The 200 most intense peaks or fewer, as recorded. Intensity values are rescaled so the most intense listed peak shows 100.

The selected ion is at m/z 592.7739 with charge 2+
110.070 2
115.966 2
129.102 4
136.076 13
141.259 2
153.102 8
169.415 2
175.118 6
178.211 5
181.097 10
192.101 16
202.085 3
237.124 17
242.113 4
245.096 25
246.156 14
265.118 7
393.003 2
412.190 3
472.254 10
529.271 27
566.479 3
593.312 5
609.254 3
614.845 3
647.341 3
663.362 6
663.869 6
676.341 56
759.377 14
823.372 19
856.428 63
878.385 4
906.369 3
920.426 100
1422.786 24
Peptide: YTPM[Oxidation]FGPEAR 99%
Chemical formula: C53H77N13O16S; Error: +0.0 ppm; Explained intensity: 76%; Bond coverage: 7 of 9; Order taken from the database: Y1-T2, P7-E8
Assigned peaks:
ion	m/z
immonium Y	136.076
y1	175.118
a2	237.124
internal PM[Oxidation]	245.096
y2	246.156
b2	265.118
y7++	412.190
y4	472.254
y5	529.271
y6	676.341
y7-CH4SO	759.377
y7	823.372
y8-CH4SO	856.428
y8	920.426

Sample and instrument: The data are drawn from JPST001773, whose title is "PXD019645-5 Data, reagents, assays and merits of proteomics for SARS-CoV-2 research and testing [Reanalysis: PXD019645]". The protease here was trypsin. Source instrument: Orbitrap Fusion Lumos.